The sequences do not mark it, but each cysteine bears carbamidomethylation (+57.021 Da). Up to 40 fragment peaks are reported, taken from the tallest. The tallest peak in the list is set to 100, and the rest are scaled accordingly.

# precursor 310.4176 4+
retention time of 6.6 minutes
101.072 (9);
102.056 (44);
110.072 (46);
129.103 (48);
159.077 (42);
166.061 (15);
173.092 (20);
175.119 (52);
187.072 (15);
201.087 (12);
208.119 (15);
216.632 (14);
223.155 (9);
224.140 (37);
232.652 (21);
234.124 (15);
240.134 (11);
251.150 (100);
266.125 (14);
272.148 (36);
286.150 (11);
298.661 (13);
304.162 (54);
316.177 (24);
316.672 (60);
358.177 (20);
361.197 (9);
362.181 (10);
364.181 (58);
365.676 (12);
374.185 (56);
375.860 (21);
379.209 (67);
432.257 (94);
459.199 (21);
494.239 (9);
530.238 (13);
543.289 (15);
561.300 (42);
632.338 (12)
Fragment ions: 101.072 -> immonium Q, 102.056 -> immonium E, 110.072 -> immonium H, 159.077 -> DA-CO internal, 173.092 -> AE-CO internal, 175.119 -> y1, 187.072 -> DA internal, 201.087 -> AE internal, 208.119 -> y3-NH3^2+, 216.632 -> y3^2+, 223.155 -> a2, 251.150 -> b2, 266.125 -> HQ internal, 272.148 -> y4-H2O^2+, 286.150 -> y2-H2O, 304.162 -> y2, 316.672 -> y5^2+, 361.197 -> b3-H2O, 362.181 -> b3-NH3, 365.676 -> y6-NH3^2+, 374.185 -> y6^2+, 375.860 -> y9^3+, 379.209 -> b3, 432.257 -> y3, 494.239 -> HQLD internal, 543.289 -> y4-H2O, 561.300 -> y4, 632.338 -> y5
Peptide call: LHQLDAEKER
P(correct): 99%
Matched intensity: 75%
Stretches of unproven order: none

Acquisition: Organism(s): Homo sapiens. The proteins were cleaved with trypsin. Fragmentation used: HCD.